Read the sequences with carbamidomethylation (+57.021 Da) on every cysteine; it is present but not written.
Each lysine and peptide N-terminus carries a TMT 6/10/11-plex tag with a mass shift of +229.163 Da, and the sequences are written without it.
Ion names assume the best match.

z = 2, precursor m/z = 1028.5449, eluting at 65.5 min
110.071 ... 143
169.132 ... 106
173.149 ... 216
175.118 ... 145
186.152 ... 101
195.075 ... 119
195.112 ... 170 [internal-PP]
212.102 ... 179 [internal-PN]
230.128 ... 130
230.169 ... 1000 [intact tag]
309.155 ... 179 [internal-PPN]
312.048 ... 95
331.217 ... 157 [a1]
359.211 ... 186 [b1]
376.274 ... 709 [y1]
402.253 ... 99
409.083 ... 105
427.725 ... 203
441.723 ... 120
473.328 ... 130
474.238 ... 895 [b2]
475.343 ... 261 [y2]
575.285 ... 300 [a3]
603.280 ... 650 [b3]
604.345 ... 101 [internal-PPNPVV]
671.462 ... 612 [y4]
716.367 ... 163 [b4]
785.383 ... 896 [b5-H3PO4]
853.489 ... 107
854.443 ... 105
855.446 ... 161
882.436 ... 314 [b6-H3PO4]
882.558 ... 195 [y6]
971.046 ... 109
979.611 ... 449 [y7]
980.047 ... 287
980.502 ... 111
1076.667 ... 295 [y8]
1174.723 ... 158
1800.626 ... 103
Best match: EDEIS(ph)PPPPNPVVK (confidence 99%)
Mods: phosphorylation on S5; Elemental formula: C84[13C]8H149N18[15N]2O30P; Error: +2.8 ppm; Intensity explained: 73%; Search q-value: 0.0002; From protein: cAMP-dependent protein kinase type I-alpha regulatory subunit (PRKAR1A, P10644); Protein positions: 79-92; Protein's organism: Homo sapiens; Precursor neutral mass: 2055.075 Da; Order not shown by the fragments: S5-P6, P9-N10, P11-V12

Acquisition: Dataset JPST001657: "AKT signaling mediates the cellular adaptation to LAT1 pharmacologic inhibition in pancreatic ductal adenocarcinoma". The biological source of the sample is Homo sapiens. Peptides were produced with trypsin as the protease. The instrument used was Q Exactive.